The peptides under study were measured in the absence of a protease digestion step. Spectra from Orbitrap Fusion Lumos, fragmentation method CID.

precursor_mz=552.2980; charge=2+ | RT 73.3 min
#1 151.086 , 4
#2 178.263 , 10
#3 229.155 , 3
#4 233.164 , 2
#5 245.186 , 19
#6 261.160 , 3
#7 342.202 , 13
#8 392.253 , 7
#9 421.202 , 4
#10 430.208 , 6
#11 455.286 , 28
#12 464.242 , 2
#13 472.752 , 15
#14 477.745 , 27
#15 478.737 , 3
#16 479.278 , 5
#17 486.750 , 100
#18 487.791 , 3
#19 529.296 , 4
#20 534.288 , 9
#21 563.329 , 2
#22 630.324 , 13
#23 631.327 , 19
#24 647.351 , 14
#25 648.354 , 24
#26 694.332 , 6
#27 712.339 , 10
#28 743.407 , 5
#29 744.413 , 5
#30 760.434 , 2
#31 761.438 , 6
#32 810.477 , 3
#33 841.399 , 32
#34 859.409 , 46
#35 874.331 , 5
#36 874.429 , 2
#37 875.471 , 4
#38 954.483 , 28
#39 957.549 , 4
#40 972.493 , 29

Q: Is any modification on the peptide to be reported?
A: No modification to report.

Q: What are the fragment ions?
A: 233.164 = FL-CO internal, 245.186 = y2, 261.160 = FL internal, 392.253 = y3, 421.202 = b7-H2O²⁺, 430.208 = b7²⁺, 477.745 = b8-H2O²⁺, 486.750 = b8²⁺, 694.332 = b6-H2O, 712.339 = b6, 841.399 = b7-H2O, 859.409 = b7, 875.471 = y7, 954.483 = b8-H2O, 972.493 = b8

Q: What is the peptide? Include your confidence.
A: EVFHQAFLL
Assignment confidence: very high, 99%

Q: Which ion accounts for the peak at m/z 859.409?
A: mz=859.409; ion=b7; description=the first 7 residues (EVFHQAF), charge 1+